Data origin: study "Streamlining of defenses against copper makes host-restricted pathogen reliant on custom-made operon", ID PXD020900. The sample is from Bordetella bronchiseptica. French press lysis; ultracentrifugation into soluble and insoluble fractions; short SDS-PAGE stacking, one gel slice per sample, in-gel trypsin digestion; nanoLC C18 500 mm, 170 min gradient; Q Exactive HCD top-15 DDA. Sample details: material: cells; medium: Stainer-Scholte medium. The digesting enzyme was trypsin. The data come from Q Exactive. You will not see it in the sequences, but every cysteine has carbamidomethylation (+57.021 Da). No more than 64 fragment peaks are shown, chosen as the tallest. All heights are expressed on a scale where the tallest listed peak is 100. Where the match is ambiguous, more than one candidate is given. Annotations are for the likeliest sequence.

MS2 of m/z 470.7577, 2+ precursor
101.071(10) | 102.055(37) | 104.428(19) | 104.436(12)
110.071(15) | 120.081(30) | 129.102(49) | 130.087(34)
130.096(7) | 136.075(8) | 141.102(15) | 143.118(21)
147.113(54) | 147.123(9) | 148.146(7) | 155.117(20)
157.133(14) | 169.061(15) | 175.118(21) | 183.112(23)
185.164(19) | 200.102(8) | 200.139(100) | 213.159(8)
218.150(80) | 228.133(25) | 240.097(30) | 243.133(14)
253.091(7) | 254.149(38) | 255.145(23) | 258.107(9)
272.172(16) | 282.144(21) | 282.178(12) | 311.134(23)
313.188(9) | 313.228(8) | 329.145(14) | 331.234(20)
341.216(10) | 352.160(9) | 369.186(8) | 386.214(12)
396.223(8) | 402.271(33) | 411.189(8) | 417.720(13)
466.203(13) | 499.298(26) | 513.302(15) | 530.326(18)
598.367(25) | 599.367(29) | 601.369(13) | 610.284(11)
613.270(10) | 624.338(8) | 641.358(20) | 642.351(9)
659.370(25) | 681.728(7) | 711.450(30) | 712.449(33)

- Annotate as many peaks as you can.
  - 147.11: y1 +K
- 218.15: y2 +A
- 331.23: y3 +I
- 402.27: y4 +A
- 530.33: y5 +Q
- 659.37: y6 +E
- 169.06: b2 +(-17.03)-QG
- 282.14: b3 +I
- 411.19: b4 +E
- 610.28: b6 +QA
- 129.10: y1-H2O
- 130.09: y1-NH3
- 200.14: y2-H2O
- 513.30: y5-NH3
- 641.36: y6-H2O
- 642.35: y6-NH3
- 254.15: a3
- 311.13: internal EQA-H2O
- 313.19: internal QAI
- 329.15: internal EQA
- 101.07: immonium Q
- 102.06: immonium E

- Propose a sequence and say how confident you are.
  (-17.03)-QGIEQAIAK
Probability correct: 0.99
Probably mixed in: VDHNFVVVNAGLK, 3+, precursor 471.26. Ions: b3 352.16, b4 466.20, y6 601.37, b5 613.27